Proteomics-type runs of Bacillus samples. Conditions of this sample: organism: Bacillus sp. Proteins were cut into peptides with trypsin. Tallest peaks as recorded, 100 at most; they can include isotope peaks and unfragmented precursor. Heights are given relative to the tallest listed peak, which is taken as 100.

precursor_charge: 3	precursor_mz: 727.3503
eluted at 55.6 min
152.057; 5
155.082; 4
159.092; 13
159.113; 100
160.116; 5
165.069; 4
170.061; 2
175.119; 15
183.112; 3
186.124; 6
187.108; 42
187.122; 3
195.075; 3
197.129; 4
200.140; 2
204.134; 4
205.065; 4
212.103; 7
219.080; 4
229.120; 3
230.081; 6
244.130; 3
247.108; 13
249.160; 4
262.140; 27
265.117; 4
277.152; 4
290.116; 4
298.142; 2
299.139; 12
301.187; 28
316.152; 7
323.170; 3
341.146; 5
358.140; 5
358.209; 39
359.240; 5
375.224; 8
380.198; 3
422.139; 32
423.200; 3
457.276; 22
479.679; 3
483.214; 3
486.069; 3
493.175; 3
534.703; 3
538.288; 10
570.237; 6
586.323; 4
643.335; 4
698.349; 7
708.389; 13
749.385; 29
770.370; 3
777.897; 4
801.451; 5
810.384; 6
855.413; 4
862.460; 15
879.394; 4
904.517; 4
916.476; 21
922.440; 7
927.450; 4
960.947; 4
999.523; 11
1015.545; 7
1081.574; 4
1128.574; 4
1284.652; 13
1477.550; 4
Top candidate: SVEYM[+15.9949]AAQGVEHLYEVGPGK (confidence 0.99)
PTMs: oxidation on M5; Formula: C96H146N24O32S; Calculated monoisotopic mass: 2179.0256 Da; Precursor error: +1.6 ppm; Bonds covered: 13 of 19; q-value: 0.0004; Precursor neutral mass: 2179.029 Da
Peak labels:
m/z 155.082: GP internal
m/z 159.113: a2
m/z 160.116: a2 13C
m/z 186.124: y2-H2O
m/z 187.108: b2
m/z 204.134: y2
m/z 212.103: GPG internal
m/z 219.080: M[+15.9949]A internal
m/z 229.120: VE internal
m/z 249.160: LY-CO internal
m/z 277.152: LY internal
m/z 290.116: M[+15.9949]AA internal
m/z 298.142: b3-H2O
m/z 301.187: y3
m/z 316.152: b3
m/z 358.209: y4
m/z 423.200: GVEH internal
m/z 457.276: y5
m/z 586.323: y6
m/z 698.349: y13-NH3²⁺
m/z 749.385: y7
m/z 777.897: y15²⁺
m/z 862.460: y8
m/z 999.523: y9
m/z 1128.574: y10
m/z 1284.652: y12